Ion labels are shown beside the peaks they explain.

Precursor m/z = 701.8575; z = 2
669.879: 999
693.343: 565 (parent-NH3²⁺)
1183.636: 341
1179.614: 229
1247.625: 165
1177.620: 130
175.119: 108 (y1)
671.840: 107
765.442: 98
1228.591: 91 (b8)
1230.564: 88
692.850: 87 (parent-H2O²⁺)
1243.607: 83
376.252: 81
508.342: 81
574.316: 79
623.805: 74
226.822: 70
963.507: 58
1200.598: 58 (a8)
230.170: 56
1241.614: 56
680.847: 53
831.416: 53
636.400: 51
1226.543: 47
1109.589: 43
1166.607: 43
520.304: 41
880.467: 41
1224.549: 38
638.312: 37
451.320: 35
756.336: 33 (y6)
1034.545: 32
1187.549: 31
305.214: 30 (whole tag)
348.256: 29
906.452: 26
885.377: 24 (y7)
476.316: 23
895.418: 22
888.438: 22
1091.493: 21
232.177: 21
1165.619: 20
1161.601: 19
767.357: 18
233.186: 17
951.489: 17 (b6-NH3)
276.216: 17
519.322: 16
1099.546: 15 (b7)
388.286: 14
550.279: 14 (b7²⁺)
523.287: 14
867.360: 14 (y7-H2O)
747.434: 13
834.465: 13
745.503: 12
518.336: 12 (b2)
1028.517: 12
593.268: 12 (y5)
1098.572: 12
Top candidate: (tmtpro)-GREYSAMER
P(correct): 98%
Other candidates: -
Calculated monoisotopic mass: 1401.6995 Da | Precursor neutral mass: 1401.700 Da | Order not shown by the fragments: G1-R2, S5-M7
Looks chimeric with: (tmtpro)-AM(ox)DEQGK(tmtpro)/2 at m/z 701.88, with 451.320 is y1, 508.342 is y2, 523.287 is b2, 636.400 is y3, 638.312 is b3, 765.442 is y4, 767.357 is b4, 880.467 is y5, 895.418 is b5

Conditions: The digest was prepared with trypsin. Instrument used: Orbitrap Fusion Lumos.